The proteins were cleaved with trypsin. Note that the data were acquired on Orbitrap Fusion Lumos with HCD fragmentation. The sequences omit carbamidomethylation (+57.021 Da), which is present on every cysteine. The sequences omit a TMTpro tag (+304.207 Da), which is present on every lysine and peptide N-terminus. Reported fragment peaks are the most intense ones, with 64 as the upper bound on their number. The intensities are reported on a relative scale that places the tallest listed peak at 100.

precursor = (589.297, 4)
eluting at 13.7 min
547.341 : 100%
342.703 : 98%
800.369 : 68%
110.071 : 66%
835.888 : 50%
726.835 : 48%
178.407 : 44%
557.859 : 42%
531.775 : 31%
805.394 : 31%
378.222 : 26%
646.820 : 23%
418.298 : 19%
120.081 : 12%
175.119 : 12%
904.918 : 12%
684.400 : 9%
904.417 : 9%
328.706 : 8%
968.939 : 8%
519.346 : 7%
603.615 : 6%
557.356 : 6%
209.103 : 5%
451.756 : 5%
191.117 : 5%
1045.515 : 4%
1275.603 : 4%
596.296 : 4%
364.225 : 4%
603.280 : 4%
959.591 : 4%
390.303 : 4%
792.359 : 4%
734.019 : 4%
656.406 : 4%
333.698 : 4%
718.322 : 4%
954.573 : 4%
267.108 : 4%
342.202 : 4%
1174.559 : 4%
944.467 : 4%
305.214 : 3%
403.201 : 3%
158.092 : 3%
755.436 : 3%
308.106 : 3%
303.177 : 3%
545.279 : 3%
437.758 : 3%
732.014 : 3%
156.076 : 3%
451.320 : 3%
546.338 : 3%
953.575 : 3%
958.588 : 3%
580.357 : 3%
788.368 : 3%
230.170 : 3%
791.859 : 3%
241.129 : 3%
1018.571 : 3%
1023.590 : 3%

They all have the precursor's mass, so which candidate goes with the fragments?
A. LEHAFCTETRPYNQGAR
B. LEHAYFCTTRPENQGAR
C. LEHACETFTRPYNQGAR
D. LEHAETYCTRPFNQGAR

Option A: LEHAFCTETRPYNQGAR. Matched b and y ions by option: 21 for A, 14 for B, 18 for C and 14 for D.

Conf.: 0.99
Identified fragments:
y1 +R	175.119
y3 +GA	303.177
y5 +NQ	545.279
y7 +PY	805.394
y7++	403.201
y10++ +ETR	596.296
y12++ +CT	726.835
y13++ +F	800.369
y14++ +A	835.888
y15++ +H	904.417
y15+++	603.280
y16++ +E	968.939
b1 +L	418.298
b2 +E	547.341
b3 +H	684.400
b3++	342.703
b4 +A	755.436
b4++	378.222
b5++ +F	451.756
b6++ +C	531.775
b8++ +TE	646.820
y1-NH3	158.092
y7-NH3	788.368
y8-NH3	944.467
y9-NH3	1045.515
y10-NH3	1174.559
y11-NH3	1275.603
y12-NH3++	718.322
y13-NH3++	791.859
b3-H2O++	333.698
a1	390.303
a2	519.346
a3	656.406
internal HA	209.103
internal EH	267.108
internal FC	308.106
imm(H)	110.071
imm(F)	120.081
cleaved tag	305.214
y15+++ isotope	603.615
y13-NH3++ isotope	792.359
y15++ isotope	904.918